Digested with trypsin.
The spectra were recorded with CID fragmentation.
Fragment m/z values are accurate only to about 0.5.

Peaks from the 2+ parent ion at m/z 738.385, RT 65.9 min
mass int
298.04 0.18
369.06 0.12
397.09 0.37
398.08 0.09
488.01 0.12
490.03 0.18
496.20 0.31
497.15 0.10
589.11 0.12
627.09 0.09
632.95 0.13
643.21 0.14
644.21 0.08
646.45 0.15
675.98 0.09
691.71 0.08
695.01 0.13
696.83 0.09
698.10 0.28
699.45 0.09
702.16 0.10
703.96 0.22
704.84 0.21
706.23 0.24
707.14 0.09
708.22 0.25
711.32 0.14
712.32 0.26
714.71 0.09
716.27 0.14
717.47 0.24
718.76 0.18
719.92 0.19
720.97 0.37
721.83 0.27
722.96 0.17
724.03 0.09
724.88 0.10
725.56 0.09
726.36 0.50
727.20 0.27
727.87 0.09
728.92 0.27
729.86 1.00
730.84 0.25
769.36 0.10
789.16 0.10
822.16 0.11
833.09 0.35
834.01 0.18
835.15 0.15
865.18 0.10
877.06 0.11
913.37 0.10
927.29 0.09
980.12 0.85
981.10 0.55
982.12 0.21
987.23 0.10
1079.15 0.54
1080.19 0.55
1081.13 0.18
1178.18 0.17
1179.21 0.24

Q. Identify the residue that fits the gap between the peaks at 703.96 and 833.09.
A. Measured gap 129.13 versus residue mass 129.04: a match to glutamate (E).

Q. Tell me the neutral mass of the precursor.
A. 1474.755 Da, the result of (m/z minus 1.00728) times 2.

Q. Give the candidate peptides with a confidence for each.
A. {"SPIVVFEDVDLDK": "fairly high, 95%"}

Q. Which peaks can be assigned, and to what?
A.
980.12	y8
981.10	y8 isotope
1079.15	y9
397.09	b4
833.09	y7
496.20	b5
703.96	y6
490.03	y4
298.04	b3
834.01	y7 isotope
1178.18	y10
643.21	b6
369.06	a4
589.11	y5
497.15	b5 isotope
398.08	b4 isotope

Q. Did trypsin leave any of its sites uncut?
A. No, none.

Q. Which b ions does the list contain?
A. b3, b4, b5 and b6.